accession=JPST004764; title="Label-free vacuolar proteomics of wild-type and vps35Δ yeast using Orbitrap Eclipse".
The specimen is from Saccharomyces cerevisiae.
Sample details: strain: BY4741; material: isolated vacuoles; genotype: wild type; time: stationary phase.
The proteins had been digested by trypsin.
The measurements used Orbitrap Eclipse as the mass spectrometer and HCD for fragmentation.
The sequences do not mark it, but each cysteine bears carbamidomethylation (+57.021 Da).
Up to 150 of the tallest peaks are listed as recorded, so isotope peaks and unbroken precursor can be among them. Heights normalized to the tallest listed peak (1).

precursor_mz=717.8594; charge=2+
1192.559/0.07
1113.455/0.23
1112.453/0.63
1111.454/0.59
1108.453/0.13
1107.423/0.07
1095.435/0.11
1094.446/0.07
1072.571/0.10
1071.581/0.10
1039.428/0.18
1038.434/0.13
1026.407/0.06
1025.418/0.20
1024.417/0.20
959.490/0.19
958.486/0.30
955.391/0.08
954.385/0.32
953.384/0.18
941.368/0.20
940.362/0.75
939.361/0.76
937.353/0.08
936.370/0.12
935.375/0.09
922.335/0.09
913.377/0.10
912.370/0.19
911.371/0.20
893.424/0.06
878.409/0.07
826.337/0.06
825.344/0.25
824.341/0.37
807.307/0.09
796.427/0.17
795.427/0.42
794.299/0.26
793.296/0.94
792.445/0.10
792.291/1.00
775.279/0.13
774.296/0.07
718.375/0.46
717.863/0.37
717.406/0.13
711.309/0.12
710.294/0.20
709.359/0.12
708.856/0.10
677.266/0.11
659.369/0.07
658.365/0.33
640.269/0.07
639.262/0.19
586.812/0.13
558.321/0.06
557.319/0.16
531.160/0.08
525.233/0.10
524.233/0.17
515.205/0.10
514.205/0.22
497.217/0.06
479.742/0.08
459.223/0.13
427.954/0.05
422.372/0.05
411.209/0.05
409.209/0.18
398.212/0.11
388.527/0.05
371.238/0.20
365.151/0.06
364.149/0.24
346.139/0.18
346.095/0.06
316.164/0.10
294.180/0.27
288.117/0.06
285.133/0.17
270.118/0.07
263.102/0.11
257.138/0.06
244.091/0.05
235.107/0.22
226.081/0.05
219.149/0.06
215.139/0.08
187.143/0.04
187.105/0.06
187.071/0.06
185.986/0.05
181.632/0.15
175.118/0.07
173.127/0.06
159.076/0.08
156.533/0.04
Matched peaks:
| m/z | ion |
|---|---|
| 175.118 | y1 |
| 235.107 | a2 |
| 263.102 | b2 |
| 346.139 | b3-H2O |
| 364.149 | b3 |
| 365.151 | b3 isotope |
| 371.238 | y3 |
| 398.212 | y6 2+ |
| 459.223 | b4-H2O |
| 479.742 | y7 2+ |
| 557.319 | y4 |
| 558.321 | y4 isotope |
| 586.812 | y9 2+ |
| 658.365 | y5 |
| 659.369 | y5 isotope |
| 708.856 | prec-H2O 2+ |
| 709.359 | prec-H2O 2+ isotope |
| 717.863 | prec 2+ |
| 795.427 | y6 |
| 796.427 | y6 isotope |
| 878.409 | b7 |
| 958.486 | y7 |
| 959.490 | y7 isotope |
Candidate sequences:
  DFTLYHTWPVR, very strong, 99%
Modifications: none; Monoisotopic mass: 1433.7092 Da; Mass error: -3.4 ppm; Cleavages seen: 8 of 10; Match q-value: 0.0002; From protein: V-type proton ATPase catalytic subunit A (VMA1, P17255); Residues: 209-219; Protein's organism: Saccharomyces cerevisiae; Observed mass: 1433.704 Da; Cleavage: one end was not made by the enzyme